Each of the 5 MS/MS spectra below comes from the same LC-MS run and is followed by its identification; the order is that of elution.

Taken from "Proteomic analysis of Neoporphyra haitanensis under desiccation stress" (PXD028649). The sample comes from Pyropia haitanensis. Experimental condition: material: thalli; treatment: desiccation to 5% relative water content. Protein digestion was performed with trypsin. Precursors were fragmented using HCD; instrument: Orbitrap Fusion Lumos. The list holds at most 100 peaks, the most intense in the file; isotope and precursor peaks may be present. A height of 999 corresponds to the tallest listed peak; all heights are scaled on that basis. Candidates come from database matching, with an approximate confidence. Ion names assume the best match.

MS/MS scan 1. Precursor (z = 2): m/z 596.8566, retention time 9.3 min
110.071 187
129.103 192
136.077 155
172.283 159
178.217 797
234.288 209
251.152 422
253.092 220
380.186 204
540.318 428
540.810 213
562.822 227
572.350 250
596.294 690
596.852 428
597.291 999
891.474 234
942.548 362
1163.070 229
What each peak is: y5 (572.350); y8 (942.548); y9++ (540.318); b2 (251.152); b3 (380.186); y1-H2O (129.103); immonium H (110.071)
Assignment: IHELKPITNK
Probability: 90%
Could also be: n/a
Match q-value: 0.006

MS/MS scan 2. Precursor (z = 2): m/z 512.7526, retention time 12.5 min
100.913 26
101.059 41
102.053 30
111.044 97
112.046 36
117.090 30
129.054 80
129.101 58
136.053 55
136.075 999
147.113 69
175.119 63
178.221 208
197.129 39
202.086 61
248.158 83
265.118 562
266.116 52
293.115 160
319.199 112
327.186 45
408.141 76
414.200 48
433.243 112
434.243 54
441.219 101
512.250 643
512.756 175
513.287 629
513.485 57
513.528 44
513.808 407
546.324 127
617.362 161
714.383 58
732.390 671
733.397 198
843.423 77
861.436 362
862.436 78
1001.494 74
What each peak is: y1 (147.113); y2 (248.158); y3 (319.199); y4 (433.243); y5 (546.324); y6 (617.362); y7 (732.390); y8 (861.436); b2 (293.115); b3 (408.141); y1-H2O (129.101); y7-H2O (714.383); y8-H2O (843.423); a2 (265.118); parent++ (512.756); int. DALN (414.200); immonium Y (136.075); y4 isotope (434.243); y7 isotope (733.397); y8 isotope (862.436)
Assignment: YEDALNATK
Probability: 99%
Could also be: n/a
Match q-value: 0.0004

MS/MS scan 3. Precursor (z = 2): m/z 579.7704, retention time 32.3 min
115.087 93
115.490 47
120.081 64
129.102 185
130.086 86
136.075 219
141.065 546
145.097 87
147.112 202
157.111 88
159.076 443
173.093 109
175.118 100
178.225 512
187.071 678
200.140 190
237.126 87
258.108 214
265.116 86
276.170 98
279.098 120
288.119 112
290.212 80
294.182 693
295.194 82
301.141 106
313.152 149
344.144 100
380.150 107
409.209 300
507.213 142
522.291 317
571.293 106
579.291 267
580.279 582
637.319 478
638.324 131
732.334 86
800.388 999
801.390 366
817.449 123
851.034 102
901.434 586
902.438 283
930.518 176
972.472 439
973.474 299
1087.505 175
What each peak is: y1 (147.112); y2 (294.182); y3 (409.209); y4 (522.291); y5 (637.319); y6 (800.388); y7 (901.434); y8 (972.472); y9 (1087.505); b2 (187.071); b3 (258.108); y1-H2O (129.102); y1-NH3 (130.086); y2-H2O (276.170); b7-H2O (732.334); a2 (159.076); int. AT-CO (145.097); int. AT (173.093); int. YD (279.098); int. DAT (288.119); int. DLD (344.144); int. YDLD (507.213); immonium F (120.081); immonium Y (136.075); y5 isotope (638.324); y6 isotope (801.390); y7 isotope (902.438); y8 isotope (973.474)
Assignment: ADATYDLDFK
Probability: 99%
Could also be: n/a
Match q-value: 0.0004

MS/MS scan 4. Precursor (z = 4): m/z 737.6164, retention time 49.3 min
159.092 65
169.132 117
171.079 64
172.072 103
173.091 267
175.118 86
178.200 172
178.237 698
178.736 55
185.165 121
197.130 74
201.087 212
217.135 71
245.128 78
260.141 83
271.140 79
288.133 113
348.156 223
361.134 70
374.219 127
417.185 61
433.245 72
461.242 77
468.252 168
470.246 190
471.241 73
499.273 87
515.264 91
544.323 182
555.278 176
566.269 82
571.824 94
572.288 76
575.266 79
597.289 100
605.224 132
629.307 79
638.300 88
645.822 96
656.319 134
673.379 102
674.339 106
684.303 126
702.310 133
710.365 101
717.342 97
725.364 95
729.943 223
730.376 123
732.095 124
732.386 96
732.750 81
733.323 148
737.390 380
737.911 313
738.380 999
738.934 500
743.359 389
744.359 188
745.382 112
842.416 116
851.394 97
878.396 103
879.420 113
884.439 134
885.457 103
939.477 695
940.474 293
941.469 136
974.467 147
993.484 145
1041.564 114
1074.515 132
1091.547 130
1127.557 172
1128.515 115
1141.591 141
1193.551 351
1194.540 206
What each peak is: y4 (468.252); y5 (555.278); y6 (656.319); y7 (743.359); y8 (842.416); y9 (939.477); y9++ (470.246); y11 (1127.557); b2 (201.087); b3 (348.156); b4 (461.242); b10 (1193.551); b10++ (597.289); a2 (173.091); a4 (433.245); int. VGN (271.140); int. PFVGN (515.264); int. PYNDD (605.224); y7 isotope (744.359); y9 isotope (940.474)
Assignment: AEFIKPYNDDPFVGNLSTPVSTSSFSK
Probability: 90%
Could also be: n/a
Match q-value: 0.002

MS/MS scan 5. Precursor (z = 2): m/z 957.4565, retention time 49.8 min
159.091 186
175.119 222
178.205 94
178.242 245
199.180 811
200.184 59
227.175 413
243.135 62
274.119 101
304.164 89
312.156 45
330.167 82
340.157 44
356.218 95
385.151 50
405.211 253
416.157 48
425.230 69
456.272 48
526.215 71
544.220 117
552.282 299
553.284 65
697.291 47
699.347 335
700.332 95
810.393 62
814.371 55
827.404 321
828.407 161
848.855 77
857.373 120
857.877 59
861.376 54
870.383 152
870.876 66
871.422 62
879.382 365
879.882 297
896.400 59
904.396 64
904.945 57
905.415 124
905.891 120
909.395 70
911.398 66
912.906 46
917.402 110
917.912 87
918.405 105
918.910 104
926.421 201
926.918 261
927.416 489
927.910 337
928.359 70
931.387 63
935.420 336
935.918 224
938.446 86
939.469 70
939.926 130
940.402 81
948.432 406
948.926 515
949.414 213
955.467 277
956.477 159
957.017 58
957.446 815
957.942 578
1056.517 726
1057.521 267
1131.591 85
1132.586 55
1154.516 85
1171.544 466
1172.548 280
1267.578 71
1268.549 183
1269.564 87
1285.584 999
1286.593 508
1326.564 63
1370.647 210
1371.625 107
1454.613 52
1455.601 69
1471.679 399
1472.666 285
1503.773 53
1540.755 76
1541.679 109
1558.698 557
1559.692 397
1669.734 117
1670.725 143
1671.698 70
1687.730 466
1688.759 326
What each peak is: y1 (175.119); y2 (304.164); y3 (405.211); y4 (552.282); y5 (699.347); y6 (827.404); y7 (955.467); y8 (1056.517); y9 (1171.544); y10 (1285.584); y11 (1471.679); y12 (1558.698); y13 (1687.730); b2 (227.175); b3 (356.218); y6-NH3 (810.393); y7-NH3 (938.446); y9-NH3 (1154.516); y10-H2O (1267.578); y10-NH3 (1268.549); y11-NH3 (1454.613); y12-NH3 (1541.679); y13-H2O (1669.734); y13-NH3 (1670.725); a2 (199.180); int. IE (243.135); int. SW (274.119); int. IES-H2O (312.156); int. IES (330.167); int. WND (416.157); immonium W (159.091); a2 isotope (200.184); y4 isotope (553.284); y6 isotope (828.407); y7 isotope (956.477); y8 isotope (1057.521); y9 isotope (1172.548); y10 isotope (1286.593); y12 isotope (1559.692)
Assignment: LIESWNDTQQFFTER
Probability: 99%
Could also be: n/a
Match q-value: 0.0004